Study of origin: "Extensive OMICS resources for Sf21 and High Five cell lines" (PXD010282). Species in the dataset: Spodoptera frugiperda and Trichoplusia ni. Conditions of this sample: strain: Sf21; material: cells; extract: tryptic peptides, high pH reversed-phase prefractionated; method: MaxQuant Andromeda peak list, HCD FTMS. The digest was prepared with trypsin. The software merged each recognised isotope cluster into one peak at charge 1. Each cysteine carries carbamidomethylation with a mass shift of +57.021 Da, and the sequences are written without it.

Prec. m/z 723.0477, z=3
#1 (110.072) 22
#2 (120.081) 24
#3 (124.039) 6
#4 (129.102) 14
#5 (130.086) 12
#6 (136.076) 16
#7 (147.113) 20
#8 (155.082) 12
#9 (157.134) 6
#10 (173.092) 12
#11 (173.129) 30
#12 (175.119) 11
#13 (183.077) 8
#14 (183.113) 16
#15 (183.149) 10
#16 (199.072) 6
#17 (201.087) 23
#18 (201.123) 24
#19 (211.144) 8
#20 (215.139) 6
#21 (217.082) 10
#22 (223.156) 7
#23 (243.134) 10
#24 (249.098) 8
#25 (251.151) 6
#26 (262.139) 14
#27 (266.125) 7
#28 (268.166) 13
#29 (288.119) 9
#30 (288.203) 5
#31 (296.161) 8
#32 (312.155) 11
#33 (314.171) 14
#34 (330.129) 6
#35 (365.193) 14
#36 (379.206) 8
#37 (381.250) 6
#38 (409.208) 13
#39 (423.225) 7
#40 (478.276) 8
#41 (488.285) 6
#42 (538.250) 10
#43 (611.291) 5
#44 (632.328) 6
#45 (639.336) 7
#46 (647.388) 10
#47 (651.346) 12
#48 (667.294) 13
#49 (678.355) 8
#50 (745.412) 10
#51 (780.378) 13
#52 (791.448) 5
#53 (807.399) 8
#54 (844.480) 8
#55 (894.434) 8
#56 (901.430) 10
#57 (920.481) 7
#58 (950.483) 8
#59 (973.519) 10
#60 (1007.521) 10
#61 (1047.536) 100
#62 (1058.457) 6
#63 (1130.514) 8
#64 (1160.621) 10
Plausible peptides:
#1 LSEAELVQHIPGIIEEFDK (firm)
Modified residues: none
Formula: C98H155N23O32
Calculated mass: 2166.1208 Da
Source protein: CCA tRNA nucleotidyltransferase 1, mitochondrial isoform X1 (LOC118275907, A0A9R0DE66)
Location: 440-458
Order not fixed by the main ion series: L1-S2, E3-H9, G12-I13
Fragment annotation:
- 110.072: imm H
- 120.081: imm F
- 129.102: y1-H2O
- 130.086: y1-NH3
- 147.113: y1
- 155.082: internal PG
- 173.092: internal EA-CO
- 173.129: a2
- 183.077: internal EA-H2O
- 183.113: b2-H2O
- 183.149: internal IP-CO
- 199.072: internal SE-H2O
- 201.087: internal EA
- 201.123: b2
- 211.144: internal IP
- 215.139: internal EL-CO
- 217.082: internal SE
- 223.156: internal HI-CO
- 243.134: internal EL
- 251.151: internal HI
- 262.139: y2
- 266.125: internal QH
- 268.166: internal IPG
- 288.119: internal SEA
- 296.161: internal AEL-H2O
- 312.155: b3-H2O
- 314.171: internal AEL
- 330.129: internal EAE
- 365.193: internal VQH
- 379.206: internal QHI
- 381.250: internal IPGI
- 409.208: y3
- 478.276: internal LVQH
- 538.250: y4
- 639.336: internal PGIIEE
- 667.294: y5
- 780.378: y6
- 950.483: y8
- 1007.521: b9
- 1047.536: y9
- 1160.621: y10